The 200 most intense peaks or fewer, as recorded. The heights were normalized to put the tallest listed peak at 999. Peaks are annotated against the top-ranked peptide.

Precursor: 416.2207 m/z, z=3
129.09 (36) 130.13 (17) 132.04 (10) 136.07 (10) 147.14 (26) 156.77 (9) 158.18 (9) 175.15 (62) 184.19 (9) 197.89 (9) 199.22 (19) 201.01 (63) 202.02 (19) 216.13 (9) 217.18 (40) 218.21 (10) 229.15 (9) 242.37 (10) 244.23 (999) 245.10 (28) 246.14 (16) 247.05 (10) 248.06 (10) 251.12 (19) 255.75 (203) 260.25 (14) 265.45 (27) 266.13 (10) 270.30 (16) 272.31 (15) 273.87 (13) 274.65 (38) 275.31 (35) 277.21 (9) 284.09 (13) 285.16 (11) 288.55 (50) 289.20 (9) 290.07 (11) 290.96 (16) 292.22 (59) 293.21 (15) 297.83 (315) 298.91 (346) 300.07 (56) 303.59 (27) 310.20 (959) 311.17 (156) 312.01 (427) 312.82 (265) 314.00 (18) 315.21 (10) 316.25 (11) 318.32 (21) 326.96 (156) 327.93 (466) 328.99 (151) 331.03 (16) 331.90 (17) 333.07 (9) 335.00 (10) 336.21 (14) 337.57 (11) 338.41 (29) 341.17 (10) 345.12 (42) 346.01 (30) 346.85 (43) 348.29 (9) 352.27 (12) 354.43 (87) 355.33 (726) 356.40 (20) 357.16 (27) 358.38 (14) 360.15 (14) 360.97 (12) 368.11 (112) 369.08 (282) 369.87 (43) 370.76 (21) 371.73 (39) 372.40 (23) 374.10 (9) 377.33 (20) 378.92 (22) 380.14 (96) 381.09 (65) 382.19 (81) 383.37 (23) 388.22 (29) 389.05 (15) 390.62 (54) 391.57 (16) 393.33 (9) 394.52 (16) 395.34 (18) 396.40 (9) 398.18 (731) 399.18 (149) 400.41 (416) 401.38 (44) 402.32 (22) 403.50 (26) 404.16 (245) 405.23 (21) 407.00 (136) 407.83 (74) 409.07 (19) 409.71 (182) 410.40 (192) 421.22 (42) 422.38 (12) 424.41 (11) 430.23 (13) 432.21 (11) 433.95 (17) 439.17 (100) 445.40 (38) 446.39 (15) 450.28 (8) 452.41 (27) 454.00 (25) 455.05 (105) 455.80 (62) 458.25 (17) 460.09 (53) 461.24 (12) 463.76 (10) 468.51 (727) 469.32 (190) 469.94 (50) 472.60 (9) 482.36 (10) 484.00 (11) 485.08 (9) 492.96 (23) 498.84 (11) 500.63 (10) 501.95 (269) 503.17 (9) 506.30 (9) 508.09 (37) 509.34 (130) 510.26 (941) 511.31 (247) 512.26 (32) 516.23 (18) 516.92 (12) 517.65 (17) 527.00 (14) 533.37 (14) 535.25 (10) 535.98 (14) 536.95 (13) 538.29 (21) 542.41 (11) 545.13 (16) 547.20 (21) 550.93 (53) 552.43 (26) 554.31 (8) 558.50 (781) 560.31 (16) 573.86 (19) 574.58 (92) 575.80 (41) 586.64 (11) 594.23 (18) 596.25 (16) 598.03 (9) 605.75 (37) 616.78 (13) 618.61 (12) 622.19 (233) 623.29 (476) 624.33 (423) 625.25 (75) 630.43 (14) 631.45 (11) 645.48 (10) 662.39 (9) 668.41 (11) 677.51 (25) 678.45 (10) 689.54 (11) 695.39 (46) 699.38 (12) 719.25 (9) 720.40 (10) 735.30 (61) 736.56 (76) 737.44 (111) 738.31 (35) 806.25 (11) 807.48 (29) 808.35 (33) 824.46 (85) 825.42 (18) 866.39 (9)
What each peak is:
m/z 129.09: y1-H2O
m/z 147.14: y1
m/z 217.18: a2
m/z 255.75: y4²⁺
m/z 292.22: y2-H2O
m/z 310.20: y2
m/z 312.01: y5²⁺
m/z 369.08: b6²⁺ or y6²⁺
m/z 382.19: b3
m/z 383.37: b3 M+1
m/z 410.40: parent-H2O³⁺
m/z 421.22: y3-H2O
m/z 422.38: y3-H2O M+1
m/z 439.17: y3
m/z 501.95: y8²⁺
m/z 510.26: y4
m/z 558.50: y9²⁺
m/z 623.29: y5
m/z 737.44: b6
m/z 738.31: b6 M+1
m/z 808.35: b7
Call: MIHEIIAEYK (confidence 99%)
Theoretical neutral mass: 1245.6427 Da
Mass error: -2.0 ppm
Explained intensity: 31%
Cleavages seen: 8 of 9
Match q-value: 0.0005
Measured neutral mass: 1245.640 Da

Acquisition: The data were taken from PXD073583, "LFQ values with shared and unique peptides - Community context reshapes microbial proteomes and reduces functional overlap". Conditions of this sample: medium: YCFA medium. Digestion protease: trypsin. Fragmentation = CID. Fragment tolerance: 0.5 m/z.